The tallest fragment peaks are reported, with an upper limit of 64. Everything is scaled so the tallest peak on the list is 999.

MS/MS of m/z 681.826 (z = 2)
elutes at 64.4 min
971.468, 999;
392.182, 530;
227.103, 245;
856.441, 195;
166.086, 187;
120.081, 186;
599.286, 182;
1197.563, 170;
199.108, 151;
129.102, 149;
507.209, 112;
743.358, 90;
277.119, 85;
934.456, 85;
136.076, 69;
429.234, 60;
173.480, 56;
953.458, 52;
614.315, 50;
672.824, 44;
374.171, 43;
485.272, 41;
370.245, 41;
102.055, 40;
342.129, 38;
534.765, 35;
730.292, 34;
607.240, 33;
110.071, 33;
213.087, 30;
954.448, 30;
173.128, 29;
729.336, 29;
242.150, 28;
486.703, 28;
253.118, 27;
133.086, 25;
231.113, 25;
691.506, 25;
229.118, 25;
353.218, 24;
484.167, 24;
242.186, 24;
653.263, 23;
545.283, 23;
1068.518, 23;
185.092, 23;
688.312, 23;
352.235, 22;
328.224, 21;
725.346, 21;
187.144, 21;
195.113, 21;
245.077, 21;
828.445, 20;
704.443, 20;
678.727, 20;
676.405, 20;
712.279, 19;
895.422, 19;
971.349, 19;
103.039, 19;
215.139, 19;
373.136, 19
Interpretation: KLQDEELDPEF
Est. probability: 99%
Modifications: none | Monoisotopic mass: 1361.6351 Da | Matched intensity: 79% | Bond coverage: 9 of 10 | Measured neutral mass: 1361.637 Da | Residues whose order the peaks leave open: K1-L2
Peak identities: 102.055 (immonium E), 120.081 (immonium F), 166.086 (y1), 185.092 (internal-DP-CO), 199.108 (internal-PE-CO), 213.087 (internal-DP), 227.103 (internal-PE), 229.118 (internal-LD), 242.150 (internal-LQ), 242.186 (b2), 245.077 (internal-DE), 277.119 (y2-H2O), 342.129 (internal-DPE), 352.235 (b3-H2O), 353.218 (b3-NH3), 370.245 (b3), 373.136 (internal-QDE), 374.171 (y3-H2O), 392.182 (y3), 485.272 (b4), 507.209 (y4), 534.765 (b9²⁺), 599.286 (b10²⁺), 614.315 (b5), 672.824 (prec-H2O²⁺), 725.346 (b6-H2O), 743.358 (b6), 828.445 (a7), 856.441 (b7), 953.458 (b8-H2O), 954.448 (b8-NH3), 971.468 (b8), 1068.518 (b9), 1197.563 (b10)

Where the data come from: The sample analysed here came from Homo sapiens. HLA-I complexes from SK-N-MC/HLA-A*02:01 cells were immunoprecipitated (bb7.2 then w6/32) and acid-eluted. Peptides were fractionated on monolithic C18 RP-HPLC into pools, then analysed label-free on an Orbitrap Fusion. Recorded for this sample: run type: fraction series; strain: SK-N-MC expressing HLA-A*02:01; material: cells; health: Ewing sarcoma; treatment: interferon gamma; dose: 100 IU/mL; time: 24 h; extract: HLA class I peptides (bb7.2 immunoprecipitation); fraction: 10. Digestion enzyme: none used. The peptide ions were fragmented by HCD; the mass spectrometer was Orbitrap Fusion.